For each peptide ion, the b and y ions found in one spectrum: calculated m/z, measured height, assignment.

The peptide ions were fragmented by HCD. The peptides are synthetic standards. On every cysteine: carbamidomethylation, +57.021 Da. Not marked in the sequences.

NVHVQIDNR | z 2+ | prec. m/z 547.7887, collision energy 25
```text
175.119 11 (y(1))
214.119 5 (b(2))
289.162 46 (y(2))
351.178 23 (b(3))
404.189 7 (y(3))
441.233 100 (y(7)^2)
450.246 18 (b(4))
490.767 8 (y(8)^2)
517.273 5 (y(4))
578.305 8 (b(5))
645.331 37 (y(5))
744.400 45 (y(6))
806.416 34 (b(7))
881.459 35 (y(7))
```

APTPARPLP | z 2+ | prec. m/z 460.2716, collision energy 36
```text
116.071 16 (y(1))
169.097 27 (b(2))
270.145 5 (b(3))
325.703 15 (y(6)^2)
326.207 8 (y(3))
553.346 17 (y(5))
650.398 100 (y(6))
751.446 27 (y(7))
848.499 4 (y(8))
```

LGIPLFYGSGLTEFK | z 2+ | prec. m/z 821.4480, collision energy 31
```text
147.113 8 (y(1))
171.113 8 (b(2))
284.197 12 (b(3))
294.181 15 (y(2))
381.250 12 (b(4))
423.224 4 (y(3))
524.271 12 (y(4))
574.785 5 (y(10)^2)
641.402 5 (b(6))
679.853 100 (y(12)^2)
694.377 14 (y(6))
736.395 6 (y(13)^2)
781.409 12 (y(7))
838.430 64 (y(8))
1001.494 66 (y(9))
1148.562 88 (y(10))
1261.646 21 (y(11))
1358.699 52 (y(12))
```

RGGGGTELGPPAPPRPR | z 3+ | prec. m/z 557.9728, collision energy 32
```text
175.119 10 (y(1))
271.151 1 (b(3))
272.172 11 (y(2))
308.146 2 (b(7)^2)
311.693 32 (y(5)^2)
347.211 1 (y(6)^2)
364.688 8 (b(8)^2)
385.194 1 (b(5))
393.199 14 (b(9)^2)
395.738 13 (y(7)^2)
441.725 12 (b(10)^2)
444.264 74 (y(8)^2)
472.775 37 (y(9)^2)
486.242 8 (b(6))
490.251 6 (b(11)^2)
525.326 8 (y(4))
525.770 2 (b(12)^2)
529.317 59 (y(10)^2)
593.838 1 (y(11)^2)
615.284 73 (b(7))
622.378 43 (y(5))
644.362 2 (y(12)^2)
672.873 1 (y(13)^2)
693.415 8 (y(6))
700.873 13 (b(15)^2)
701.383 11 (y(14)^2)
728.369 19 (b(8))
729.894 3 (y(15)^2)
749.400 8 (b(16)^2)
758.405 27 (y(16)^2)
785.390 100 (b(9))
790.468 48 (y(7))
887.521 6 (y(8))
944.542 5 (y(9))
1050.533 8 (b(12))
```

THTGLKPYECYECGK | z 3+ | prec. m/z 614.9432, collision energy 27
```text
147.113 5 (y(1))
204.134 4 (y(2))
239.114 69 (b(2))
340.162 11 (b(3))
364.165 6 (y(3))
408.654 3 (y(6)^2)
493.208 4 (y(4))
510.267 6 (b(5))
514.264 4 (b(9)^2)
594.279 5 (b(10)^2)
603.234 17 (y(9)^2)
638.362 3 (b(6))
656.271 5 (y(5))
667.281 8 (y(10)^2)
740.332 3 (b(12)^2)
752.334 24 (y(12)^2)
802.858 100 (y(13)^2)
816.302 8 (y(6))
945.344 8 (y(7))
1108.407 5 (y(8))
1205.460 33 (y(9))
```

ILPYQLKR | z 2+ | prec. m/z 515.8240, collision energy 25
```text
175.119 2 (y(1))
227.175 14 (b(2))
354.214 1 (y(5)^2)
402.740 100 (y(6)^2)
416.298 1 (y(3))
459.282 7 (y(7)^2)
544.357 3 (y(4))
707.420 2 (y(5))
804.473 46 (y(6))
917.557 1 (y(7))
```

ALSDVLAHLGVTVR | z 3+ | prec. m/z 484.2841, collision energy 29
```text
175.119 2 (y(1))
185.128 18 (b(2))
272.160 2 (b(3))
375.235 1 (y(3))
391.238 5 (y(7)^2)
426.756 6 (y(8)^2)
483.298 10 (y(9)^2)
486.256 3 (b(5))
531.325 11 (y(5))
532.832 10 (y(10)^2)
590.346 10 (y(11)^2)
633.862 100 (y(12)^2)
644.409 8 (y(6))
690.404 5 (y(13)^2)
781.468 8 (y(7))
852.505 10 (y(8))
965.589 1 (y(9))
```

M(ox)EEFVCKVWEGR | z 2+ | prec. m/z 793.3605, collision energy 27
```text
232.140 34 (y(2))
277.085 38 (b(2))
361.183 16 (y(3))
406.128 45 (b(3))
547.262 59 (y(4))
553.196 27 (b(4))
590.800 22 (y(9)^2)
646.331 35 (y(5))
652.265 17 (b(5))
655.322 46 (y(10)^2)
774.426 24 (y(6))
934.456 100 (y(7))
1033.525 49 (y(8))
1039.459 20 (b(8))
1309.636 20 (y(10))
1354.581 13 (b(10))
```

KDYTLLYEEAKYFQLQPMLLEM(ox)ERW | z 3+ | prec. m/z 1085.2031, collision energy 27
```text
205.097 7 (y(1))
244.129 9 (b(2))
407.193 5 (b(3))
610.794 30 (y(9)^2)
621.324 20 (b(5))
734.408 32 (b(6))
759.380 12 (b(12)^2)
832.914 9 (b(13)^2)
879.403 15 (y(6))
896.943 22 (b(14)^2)
897.472 31 (b(7))
953.485 26 (b(15)^2)
992.487 15 (y(7))
1017.515 99 (b(16)^2)
1026.514 14 (b(8))
1050.026 10 (y(16)^2)
1155.557 10 (b(9))
1179.069 8 (y(18)^2)
1220.580 100 (y(9))
1226.594 9 (b(10))
1260.601 21 (y(19)^2)
1317.143 8 (y(20)^2)
1348.639 13 (y(10))
```

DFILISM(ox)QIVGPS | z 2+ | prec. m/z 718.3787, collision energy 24
```text
106.050 8 (y(1))
203.103 79 (y(2))
260.124 100 (y(3))
263.103 19 (b(2))
359.193 26 (y(4))
376.187 40 (b(3))
489.271 51 (b(4))
600.335 5 (y(6))
602.355 28 (b(5))
689.387 48 (b(6))
747.371 5 (y(7))
834.403 39 (y(8))
947.487 10 (y(9))
964.481 24 (b(8))
1060.571 11 (y(10))
1077.565 42 (b(9))
1176.633 38 (b(10))
1233.655 14 (b(11))
```

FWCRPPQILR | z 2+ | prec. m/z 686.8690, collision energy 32
```text
175.119 70 (y(1))
288.203 5 (y(2))
334.155 24 (b(2))
362.229 5 (y(6)^2)
486.729 17 (b(7)^2)
494.186 7 (b(3))
543.271 7 (b(8)^2)
613.335 5 (y(9)^2)
626.398 10 (y(5))
650.287 38 (b(4))
723.451 100 (y(6))
972.451 11 (b(7))
1085.535 12 (b(8))
1198.619 22 (b(9))
```